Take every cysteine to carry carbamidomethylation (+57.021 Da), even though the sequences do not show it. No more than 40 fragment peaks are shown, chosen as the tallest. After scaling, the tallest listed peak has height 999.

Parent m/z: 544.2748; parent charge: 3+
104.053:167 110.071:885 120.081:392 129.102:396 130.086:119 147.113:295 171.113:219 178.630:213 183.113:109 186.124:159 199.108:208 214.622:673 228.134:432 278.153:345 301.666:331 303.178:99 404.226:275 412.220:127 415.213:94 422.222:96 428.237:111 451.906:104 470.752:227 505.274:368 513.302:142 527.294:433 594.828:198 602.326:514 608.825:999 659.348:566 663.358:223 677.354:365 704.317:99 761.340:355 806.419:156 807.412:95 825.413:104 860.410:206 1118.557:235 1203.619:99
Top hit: TPQ(deam)GKPSGAFGPTTAGR [0.90]
Chemical formula: C70H111N21O24
Theoretical neutral mass: 1629.8111 Da
Intensity explained: 32%
Cleavages seen: 8 of 16
Measured neutral mass: 1629.803 Da
Order not shown by the fragments: T1-P2, Q3-K5, P6-A9, A15-R17
Assignments:
immonium F 120.081
a2 171.113
b2 199.108
y6++ 301.666
y3 303.178
y4 404.226
internal PQ(deam)GK 412.220
y5 505.274
y6 602.326
y7 659.348
y8 806.419
b9 825.413
y12 1118.557

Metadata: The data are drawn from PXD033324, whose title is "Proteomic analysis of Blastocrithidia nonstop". Experimental condition: organism: Blastocrithidia nonstop; strain: p57; material: cells; extract: tryptic peptides (FASP). The digesting enzyme was trypsin. Instrument: LTQ Orbitrap Elite, HCD.